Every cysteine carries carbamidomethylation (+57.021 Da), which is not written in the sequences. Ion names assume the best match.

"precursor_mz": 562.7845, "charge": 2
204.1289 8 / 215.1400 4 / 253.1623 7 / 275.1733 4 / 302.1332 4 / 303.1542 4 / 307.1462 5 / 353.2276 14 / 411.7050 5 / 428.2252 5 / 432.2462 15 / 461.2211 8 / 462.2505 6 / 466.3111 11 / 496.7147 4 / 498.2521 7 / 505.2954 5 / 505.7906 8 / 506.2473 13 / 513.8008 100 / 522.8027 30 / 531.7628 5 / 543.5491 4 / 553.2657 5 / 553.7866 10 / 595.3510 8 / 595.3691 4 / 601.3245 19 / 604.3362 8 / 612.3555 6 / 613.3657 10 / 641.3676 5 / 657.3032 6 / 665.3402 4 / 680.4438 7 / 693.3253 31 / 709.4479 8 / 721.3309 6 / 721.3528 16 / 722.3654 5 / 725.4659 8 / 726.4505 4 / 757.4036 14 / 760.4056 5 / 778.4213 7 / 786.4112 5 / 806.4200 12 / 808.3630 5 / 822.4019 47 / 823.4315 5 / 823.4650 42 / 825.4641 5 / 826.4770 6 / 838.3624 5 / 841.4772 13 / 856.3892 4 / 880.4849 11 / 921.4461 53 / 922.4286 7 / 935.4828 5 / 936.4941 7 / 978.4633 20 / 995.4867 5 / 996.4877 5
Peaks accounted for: [(513.8008, "parent-H3PO4 2+"), (921.4461, "b7"), (823.4650, "b7-H3PO4"), (693.3253, "b5"), (978.4633, "b8"), (432.2462, "y4"), (757.4036, "y7-H3PO4"), (353.2276, "b3-H3PO4"), (506.2473, "y8 2+"), (806.4200, "b6"), (880.4849, "b8-H3PO4"), (466.3111, "b4-H3PO4"), (553.7866, "parent-H2O 2+"), (595.3510, "b5-H3PO4"), (461.2211, "b7 2+"), (778.4213, "a6"), (253.1623, "b2-NH3"), (838.3624, "y7-NH3"), (665.3402, "a5"), (302.1332, "y3-NH3")]
Candidate: IRT(ph)IELDGK, 99%
Modified residues: phosphorylation on T3 | Theoretical neutral mass: 1123.5638 Da

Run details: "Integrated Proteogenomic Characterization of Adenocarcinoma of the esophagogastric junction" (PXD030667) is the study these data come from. The biological source of the sample is Homo sapiens. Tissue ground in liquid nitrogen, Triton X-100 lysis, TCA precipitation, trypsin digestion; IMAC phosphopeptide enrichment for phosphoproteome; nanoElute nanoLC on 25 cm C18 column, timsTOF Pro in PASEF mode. Proteolytic enzyme: trypsin.